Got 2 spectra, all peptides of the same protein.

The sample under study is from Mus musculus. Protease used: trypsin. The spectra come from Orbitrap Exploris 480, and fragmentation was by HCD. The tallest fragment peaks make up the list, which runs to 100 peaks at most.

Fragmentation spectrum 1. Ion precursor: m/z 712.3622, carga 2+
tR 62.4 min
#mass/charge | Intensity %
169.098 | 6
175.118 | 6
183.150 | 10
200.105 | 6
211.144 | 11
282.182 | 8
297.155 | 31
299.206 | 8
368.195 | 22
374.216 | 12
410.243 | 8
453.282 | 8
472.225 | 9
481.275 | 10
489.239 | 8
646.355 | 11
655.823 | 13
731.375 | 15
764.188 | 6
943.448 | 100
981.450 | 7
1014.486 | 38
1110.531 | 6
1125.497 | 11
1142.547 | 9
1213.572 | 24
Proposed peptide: LPAQAPDLEDAQR
Confidence in the match: 99%
Next best: none in contention
Peak labels:
- 175.118: y1+
- 374.216: y3+
- 489.239: y4+
- 731.375: y6+
- 943.448: y8+
- 472.225: y8++
- 1014.486: y9+
- 1142.547: y10+
- 1213.572: y11+
- 655.823: y12++
- 211.144: b2+
- 282.182: b3+
- 410.243: b4+
- 481.275: b5+
- 1125.497: y10-NH3+
- 183.150: a2+
- 453.282: a5+
- 169.098: internal PA
- 297.155: internal PAQ
- 368.195: internal PAQA

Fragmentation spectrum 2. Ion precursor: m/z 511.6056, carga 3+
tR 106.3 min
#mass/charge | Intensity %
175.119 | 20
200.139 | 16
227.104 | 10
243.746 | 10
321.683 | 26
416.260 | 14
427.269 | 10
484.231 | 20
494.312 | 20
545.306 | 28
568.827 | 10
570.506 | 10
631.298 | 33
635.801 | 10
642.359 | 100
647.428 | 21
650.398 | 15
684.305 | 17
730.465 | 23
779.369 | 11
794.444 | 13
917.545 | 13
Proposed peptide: FHAQFFLPELQR
Confidence in the match: 99%
Next best: none in contention
Peak labels:
- 175.119: y1+
- 416.260: y3+
- 545.306: y4+
- 642.359: y5+
- 321.683: y5++
- 484.231: b4+
- 631.298: b5+
- 227.104: internal PE

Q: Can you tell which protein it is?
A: FYVE, RhoGEF and PH domain-containing protein 2 (Fgd2, Q8BY35).

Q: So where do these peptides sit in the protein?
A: FHAQFFLPELQR (160-171), LPAQAPDLEDAQR (263-275).

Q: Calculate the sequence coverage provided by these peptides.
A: Residue count: 25 covered of 655 total (4%).